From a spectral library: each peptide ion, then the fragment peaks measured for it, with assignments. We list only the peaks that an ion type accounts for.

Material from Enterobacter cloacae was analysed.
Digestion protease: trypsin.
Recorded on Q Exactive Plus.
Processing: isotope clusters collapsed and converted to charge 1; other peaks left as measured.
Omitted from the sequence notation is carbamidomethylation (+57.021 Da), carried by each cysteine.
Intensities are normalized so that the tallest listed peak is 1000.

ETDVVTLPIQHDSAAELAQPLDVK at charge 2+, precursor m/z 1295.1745
246.181; 71 [y2]
326.172; 93 [internal PLD]
339.205; 30 [internal PIQ]
346.125; 57 [b3]
417.198; 33 [a4]
425.242; 39 [internal PLDV]
427.182; 66 [b4-H2O]
445.193; 115 [b4]
544.264; 38 [b5]
571.346; 395 [y5]
627.297; 127 [b6-H2O]
682.382; 45 [y6-NH3]
740.383; 103 [b7-H2O]
770.444; 50 [y7]
883.522; 52 [y8]
973.028; 48 [y18^2]
1241.669; 81 [y12]
1286.169; 86 [prec-H2O^2]
1356.698; 80 [y13]
1475.752; 31 [y14-H2O]
1493.762; 107 [y14]
1831.960; 1000 [y17]
1890.937; 38 [b18]
1945.019; 60 [y18]
2019.020; 87 [b19]
2046.094; 119 [y19]
2589.337; 406 [prec]
Probability correct: 99%

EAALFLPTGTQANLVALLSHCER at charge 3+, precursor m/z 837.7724
272.124; 135 [b3]
332.198; 34 [internal ALF]
367.199; 66 [b4-H2O]
385.209; 63 [b4]
464.192; 30 [y3]
504.284; 44 [a5]
514.267; 38 [b5-H2O]
532.278; 80 [b5]
556.273; 31 [internal PTGTQA]
601.251; 51 [y4]
688.284; 148 [y5]
801.369; 114 [y6]
882.470; 35 [b9-H2O]
914.455; 89 [y7]
985.491; 275 [y8]
1084.560; 181 [y9]
1197.643; 82 [y10]
1311.688; 126 [y11]
1382.725; 131 [y12]
1510.784; 78 [y13]
1668.854; 96 [y15]
1769.902; 83 [y16]
1848.936; 178 [y17-H2O]
1866.954; 1000 [y17]
1980.037; 233 [y18]
2127.109; 64 [y19]
Probability correct: 99%

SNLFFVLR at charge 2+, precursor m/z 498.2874
72.082; 390 [imm. V]
86.097; 1000 [imm. L/I]
120.081; 545 [imm. F]
174.088; 70 [a2]
175.119; 211 [y1]
185.056; 56 [b2-NH3]
202.083; 619 [b2]
271.178; 50 [y2-NH3]
288.203; 45 [y2]
315.166; 62 [b3]
387.273; 95 [y3]
534.341; 479 [y4]
681.410; 494 [y5]
794.496; 168 [y6]
Probability correct: 99%

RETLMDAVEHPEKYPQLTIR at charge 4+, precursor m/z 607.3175
84.045; 109 [imm. E-H2O]
84.081; 175 [imm. K-NH3]
86.097; 591 [imm. L/I]
102.055; 166 [imm. E]
104.053; 153 [imm. M]
110.072; 672 [imm. H]
136.076; 282 [imm. Y]
175.119; 214 [y1]
227.103; 131 [internal PE]
267.110; 117 [internal EH]
355.197; 122 [internal PEK]
389.251; 186 [y3]
500.288; 199 [b4]
502.336; 326 [y4]
518.261; 135 [internal PEKY]
630.395; 162 [y5]
710.418; 127 [y6-NH3]
727.447; 1000 [y6]
746.350; 556 [b6]
817.388; 309 [b7]
890.511; 178 [y7]
916.452; 138 [b8]
1045.499; 365 [b9]
1182.558; 190 [b10]
1244.703; 192 [y10]
1363.745; 121 [y11-H2O]
1681.796; 200 [b14-H2O]
Probability correct: 99%